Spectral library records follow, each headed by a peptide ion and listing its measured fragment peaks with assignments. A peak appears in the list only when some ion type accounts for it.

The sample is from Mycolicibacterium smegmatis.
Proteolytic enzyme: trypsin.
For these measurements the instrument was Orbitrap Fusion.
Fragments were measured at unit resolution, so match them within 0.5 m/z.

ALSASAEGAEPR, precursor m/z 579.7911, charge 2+
BEGIN PEAKS
157.2 912 = a2
175.1 94 = y1
185.1 431 = b2
254.1 270 = b3-H2O or y2-H2O
272.1 1000 = y2 or b3
325.1 87 = b4-H2O
384.1 63 = y3-NH3
401.2 101 = y3
408.7 36 = y8++
412.3 73 = b5-H2O
472.3 100 = y4
529.3 582 = y5
530.4 53 = y5 isotope
544.4 33 = y11++
570.9 78 = precursor-H2O++
640.3 55 = y6-H2O
658.4 601 = y6
659.3 117 = y6 isotope
729.4 434 = y7
730.3 113 = y7 isotope
816.4 787 = y8
817.4 153 = y8 isotope
887.4 360 = y9
888.4 51 = y9 isotope
974.4 844 = y10
975.5 253 = y10 isotope
END PEAKS
ID confidence: 99%

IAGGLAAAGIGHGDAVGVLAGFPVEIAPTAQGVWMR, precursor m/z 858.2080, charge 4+
BEGIN PEAKS
157.1 143 = a2 or y1-H2O
175.1 110 = y1
185.1 144 = b2
214.2 70 = a3
242.1 108 = b3
288.1 70 = y2-H2O
299.2 150 = b4
455.3 78 = a6
492.2 107 = y3
523.3 226 = y9++
554.2 74 = b7
625.3 70 = b8
648.4 125 = y5
695.0 247 = b17++
744.5 241 = b18++
801.4 88 = b19++
847.3 112 = y7
865.4 121 = b21++
948.5 90 = y8
1045.5 1000 = y9
1116.6 290 = y10
1117.5 195 = y10 isotope
1229.7 117 = y11
1230.7 99 = y11 isotope
END PEAKS
ID confidence: 98%

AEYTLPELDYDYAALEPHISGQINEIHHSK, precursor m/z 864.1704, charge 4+
BEGIN PEAKS
136.1 1000 = imm Y
173.1 327 = a2
201.1 959 = b2
353.3 152 = y3-H2O
364.1 273 = b3
371.2 434 = y3
447.2 754 = b4-H2O
448.2 205 = b4-H2O isotope
465.2 469 = b4
508.2 320 = y4
560.3 401 = b5-H2O
578.3 183 = b5
750.5 204 = y6 or y13++
799.0 992 = y14++
920.3 255 = y16++ or b16-H2O++
955.8 328 = y17++
990.9 153 = y18++
1072.8 332 = y19++
1211.8 238 = y21++
1249.6 381 = y11
1250.7 329 = y11 isotope
1269.4 371 = y22++
1325.9 461 = y23++
END PEAKS
ID confidence: 99%

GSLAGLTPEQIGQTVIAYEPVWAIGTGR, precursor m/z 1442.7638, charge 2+
BEGIN PEAKS
175.1 113 = y1
215.2 117 = y2-NH3
232.1 130 = y2
240.2 141 = b3-H2O
329.2 142 = b4
368.1 170 = b5-H2O
386.3 114 = b5
390.2 582 = y4
391.2 123 = y4 isotope
481.3 198 = b6-H2O
503.3 270 = y5
572.3 167 = a7
574.3 363 = y6
575.3 177 = y6 isotope
582.4 304 = b7-H2O
583.3 150 = b7-H2O isotope
600.4 233 = b7
760.4 243 = y7
761.5 102 = y7 isotope
936.5 81 = b10-H2O
956.5 1000 = y9
957.5 535 = y9 isotope
966.4 70 = y18++
1067.5 142 = b11
1085.6 347 = y10
1086.6 174 = y10 isotope
1248.6 191 = y11
1249.6 170 = y11 isotope
1319.6 455 = y12
1320.7 328 = y12 isotope
1432.8 119 = y13
1433.7 139 = precursor-H2O++
END PEAKS
ID confidence: 99%

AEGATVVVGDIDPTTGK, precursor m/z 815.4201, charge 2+
BEGIN PEAKS
129.1 774 = y1-H2O
173.1 247 = a2
186.1 1000 = y2-H2O
201.0 248 = b2
258.0 445 = b3
329.1 327 = b4
503.4 909 = y5
511.2 425 = b6-H2O
529.2 366 = b6
610.4 260 = b7-H2O
806.3 253 = precursor-H2O++
903.4 810 = y9
1002.5 514 = y10
1101.7 967 = y11
1102.6 694 = y11 isotope
1200.8 350 = y12
END PEAKS
ID confidence: 99%